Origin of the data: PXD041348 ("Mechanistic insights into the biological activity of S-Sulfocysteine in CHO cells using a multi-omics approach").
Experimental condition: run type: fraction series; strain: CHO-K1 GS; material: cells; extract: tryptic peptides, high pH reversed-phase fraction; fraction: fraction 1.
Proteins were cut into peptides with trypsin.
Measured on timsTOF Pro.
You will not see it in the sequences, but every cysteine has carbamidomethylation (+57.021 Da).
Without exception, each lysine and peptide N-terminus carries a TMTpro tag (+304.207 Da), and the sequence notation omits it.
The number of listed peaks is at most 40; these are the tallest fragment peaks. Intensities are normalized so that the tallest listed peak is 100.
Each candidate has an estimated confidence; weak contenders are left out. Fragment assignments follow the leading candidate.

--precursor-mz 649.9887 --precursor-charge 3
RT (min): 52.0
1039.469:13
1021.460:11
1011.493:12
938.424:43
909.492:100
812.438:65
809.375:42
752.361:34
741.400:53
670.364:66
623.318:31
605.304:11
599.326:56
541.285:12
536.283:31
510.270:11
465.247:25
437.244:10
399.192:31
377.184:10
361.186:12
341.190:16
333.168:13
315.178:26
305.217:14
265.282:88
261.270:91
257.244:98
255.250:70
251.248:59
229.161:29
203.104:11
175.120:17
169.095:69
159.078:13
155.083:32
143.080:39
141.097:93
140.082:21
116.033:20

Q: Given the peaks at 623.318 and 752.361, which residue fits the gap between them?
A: The gap amounts to 129.043; the matching residue is glutamate (E) at residue mass 129.043.

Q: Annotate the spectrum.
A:
| m/z | ion |
|---|---|
| 175.120 | y1 +R |
| 599.326 | y6 |
| 670.364 | y7 +A |
| 741.400 | y8 +A |
| 812.438 | y9 +A |
| 909.492 | y10 +P |
| 465.247 | b1 +C |
| 536.283 | b2 +A |
| 623.318 | b3 +S |
| 752.361 | b4 +E |
| 809.375 | b5 +G |
| 938.424 | b6 +E |
| 1039.469 | b7 +T |
| 605.304 | b3-H2O |
| 1021.460 | b7-H2O |
| 143.080 | internal-AA |
| 159.078 | internal-AS |
| 305.217 | cleaved tag |

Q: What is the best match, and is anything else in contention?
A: CASEGETPAAAGAAQPR (99%)

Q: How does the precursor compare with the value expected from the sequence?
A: By calculation the m/z is 649.9886, which means an error of +0.1 ppm.

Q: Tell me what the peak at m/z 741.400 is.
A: At m/z 741.400 the ion is y8, which denotes the last 8 residues (AAGAAQPR), charge 1+.

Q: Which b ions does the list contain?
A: b1, b2, b3, b4, b5, b6 and b7.

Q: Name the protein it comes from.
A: Hexosyltransferase (B3galt6, A0A061IHN4), residues 32 to 48.